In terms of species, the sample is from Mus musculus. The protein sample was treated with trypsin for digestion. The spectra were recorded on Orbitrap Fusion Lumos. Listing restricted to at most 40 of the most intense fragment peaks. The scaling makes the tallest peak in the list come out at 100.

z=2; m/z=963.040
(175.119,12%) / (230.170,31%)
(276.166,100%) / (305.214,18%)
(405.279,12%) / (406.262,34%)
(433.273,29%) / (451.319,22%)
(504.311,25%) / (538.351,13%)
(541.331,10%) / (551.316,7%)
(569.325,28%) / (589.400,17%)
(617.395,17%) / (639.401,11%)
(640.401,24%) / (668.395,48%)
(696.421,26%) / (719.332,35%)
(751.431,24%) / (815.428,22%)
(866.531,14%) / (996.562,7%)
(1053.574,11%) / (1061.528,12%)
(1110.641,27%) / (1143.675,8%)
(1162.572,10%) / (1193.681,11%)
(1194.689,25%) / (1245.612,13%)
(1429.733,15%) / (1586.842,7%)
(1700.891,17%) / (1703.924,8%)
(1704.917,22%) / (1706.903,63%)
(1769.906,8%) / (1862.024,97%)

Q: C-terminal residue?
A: Lysine, written K.

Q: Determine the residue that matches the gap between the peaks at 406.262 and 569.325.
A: For a gap of 163.063, the match is tyrosine (Y), with residue mass 163.063.

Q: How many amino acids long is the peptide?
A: Number of residues: 12.

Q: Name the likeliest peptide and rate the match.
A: [TMTpro]-TYVM[Oxidation]PFGLGTSK[TMTpro] [99%]

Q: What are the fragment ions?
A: 305.214 = whole tag, 406.262 = b1, 451.319 = y1, 538.351 = y2, 541.331 = a2, 551.316 = b2-H2O, 569.325 = b2, 639.401 = y3, 640.401 = a3, 668.395 = b3, 696.421 = y4, 751.431 = b4-CH4SO, 815.428 = b4, 866.531 = y6, 996.562 = y7-NH3, 1110.641 = y8, 1193.681 = y9-CH4SO